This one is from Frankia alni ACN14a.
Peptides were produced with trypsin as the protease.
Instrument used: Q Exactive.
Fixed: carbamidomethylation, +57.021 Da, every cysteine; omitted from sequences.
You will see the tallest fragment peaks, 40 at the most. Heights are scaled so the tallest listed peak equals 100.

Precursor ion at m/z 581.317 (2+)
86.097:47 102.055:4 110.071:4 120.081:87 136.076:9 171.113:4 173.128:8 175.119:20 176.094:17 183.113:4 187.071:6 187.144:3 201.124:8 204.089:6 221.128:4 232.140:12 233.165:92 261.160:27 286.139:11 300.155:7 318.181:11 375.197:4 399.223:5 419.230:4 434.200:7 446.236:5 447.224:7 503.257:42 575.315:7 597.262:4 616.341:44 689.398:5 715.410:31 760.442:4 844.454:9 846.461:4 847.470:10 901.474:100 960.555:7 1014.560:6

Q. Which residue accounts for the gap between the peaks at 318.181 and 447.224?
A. The match is glutamate (E): gap 129.043, residue mass 129.043.

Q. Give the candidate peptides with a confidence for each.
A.
1) FLGEVLGAAER (prob. 99%)

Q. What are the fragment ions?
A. y1 175.119, y3 375.197, y4 446.236, y5 503.257, y6 616.341, y7 715.410, y8 844.454, y9 901.474, y10 1014.560, b2 261.160, b3 318.181, b4 447.224, a2 233.165, a4 419.230, int(LG) 171.113, int(GE) 187.071, int(GEV) 286.139, int(LGE) 300.155, int(LGEV) 399.223, immonium L/I 86.097, immonium E 102.055, immonium F 120.081

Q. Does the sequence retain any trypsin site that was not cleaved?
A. Count: 0.

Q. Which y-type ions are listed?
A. y1, y3, y4, y5, y6, y7, y8, y9 and y10.

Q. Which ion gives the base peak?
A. m/z 901.474 is due to y9, that is, the last 9 residues (GEVLGAAER), charge 1+.